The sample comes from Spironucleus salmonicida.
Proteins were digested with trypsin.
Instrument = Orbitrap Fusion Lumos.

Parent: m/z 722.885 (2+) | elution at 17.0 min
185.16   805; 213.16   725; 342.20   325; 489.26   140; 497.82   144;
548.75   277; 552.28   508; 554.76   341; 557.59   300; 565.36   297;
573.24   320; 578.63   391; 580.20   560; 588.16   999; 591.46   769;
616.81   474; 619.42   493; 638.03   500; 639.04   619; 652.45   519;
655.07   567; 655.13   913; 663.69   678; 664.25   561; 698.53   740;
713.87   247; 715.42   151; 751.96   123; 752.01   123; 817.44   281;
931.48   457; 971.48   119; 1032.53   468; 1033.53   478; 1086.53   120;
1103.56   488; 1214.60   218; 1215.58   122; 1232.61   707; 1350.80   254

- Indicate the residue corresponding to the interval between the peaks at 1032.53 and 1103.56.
  The gap comes to 71.03. The residue that fits is alanine (A), residue mass 71.04.

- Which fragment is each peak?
  185.16 = a2 | 213.16 = b2 | 342.20 = b3 | 489.26 = y4 | 552.28 = y10++ | 616.81 = y11++ | 713.87 = precursor-H2O++ | 817.44 = y7 | 931.48 = y8 | 1032.53 = y9 | 1033.53 = y9 isotope | 1086.53 = y10-NH3 | 1103.56 = y10 | 1214.60 = y11-H2O | 1215.58 = y11-NH3 | 1232.61 = y11

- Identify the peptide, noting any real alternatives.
  1. VLEATNEAKDNLK - very high, 99%

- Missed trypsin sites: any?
  Missed cleavages: 1; C-terminal to K9.

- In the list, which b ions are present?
  b2 and b3.

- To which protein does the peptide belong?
  Outer-arm dynein gamma (SS50377_25678, A0A9P8RWI0), residues 274 to 286; the same sequence is also encoded elsewhere (other genes: 1).